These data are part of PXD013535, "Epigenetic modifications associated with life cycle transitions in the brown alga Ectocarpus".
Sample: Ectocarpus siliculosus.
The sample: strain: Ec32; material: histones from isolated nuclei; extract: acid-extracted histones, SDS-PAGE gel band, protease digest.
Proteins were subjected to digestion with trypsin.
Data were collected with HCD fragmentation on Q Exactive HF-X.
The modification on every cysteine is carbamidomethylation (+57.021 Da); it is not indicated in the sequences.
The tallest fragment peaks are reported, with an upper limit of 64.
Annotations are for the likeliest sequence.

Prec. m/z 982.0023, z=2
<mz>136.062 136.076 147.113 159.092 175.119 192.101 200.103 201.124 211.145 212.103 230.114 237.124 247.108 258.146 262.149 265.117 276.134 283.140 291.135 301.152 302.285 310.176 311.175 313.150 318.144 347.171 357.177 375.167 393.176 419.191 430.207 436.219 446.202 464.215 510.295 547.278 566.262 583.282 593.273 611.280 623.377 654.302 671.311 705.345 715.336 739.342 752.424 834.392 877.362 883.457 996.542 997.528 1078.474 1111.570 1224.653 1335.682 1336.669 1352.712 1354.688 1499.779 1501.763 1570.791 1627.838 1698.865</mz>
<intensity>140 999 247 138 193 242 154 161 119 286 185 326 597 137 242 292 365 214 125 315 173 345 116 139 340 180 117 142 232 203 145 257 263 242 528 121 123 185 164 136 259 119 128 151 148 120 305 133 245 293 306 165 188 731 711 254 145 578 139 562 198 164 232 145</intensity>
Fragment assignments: 147.113 -> y_1 +K, 310.176 -> y_2 +Y, 510.295 -> y_4 +SL, 623.377 -> y_5 +I, 752.424 -> y_6 +E, 883.457 -> y_7 +M, 996.542 -> y_8 +L, 1111.570 -> y_9 +D, 1224.653 -> y_10 +L, 1352.712 -> y_11 +Q, 1499.779 -> y_12 +F, 1627.838 -> y_14 +GA, 1698.865 -> y_15 +A, 265.117 -> b_2 +YT, 393.176 -> b_4 +AG, 464.215 -> b_5 +A, 611.280 -> b_6 +F, 739.342 -> b_7 +Q, 547.278 -> y_9-H2O++, 1335.682 -> y_11-NH3, 247.108 -> b_2-H2O, 318.144 -> b_3-H2O, 375.167 -> b_4-H2O, 446.202 -> b_5-H2O, 593.273 -> b_6-H2O, 237.124 -> a_2, 436.219 -> a_5, 200.103 -> int(AGA), 201.124 -> int(IS), 212.103 -> int(TAG-H2O), 230.114 -> int(TAG), 276.134 -> int(FQ), 301.152 -> int(TAGA), 347.171 -> int(AFQ), 357.177 -> int(QLD), 136.076 -> imm. Y
Top hit: YTAGAFQLDLMEISLYK - confident
Theoretical neutral mass: 1961.9809 Da
Matched intensity: 72%
Bond coverage: 14 of 16
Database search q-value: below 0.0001
Protein's organism: Ectocarpus siliculosus
Neutral mass: 1961.990 Da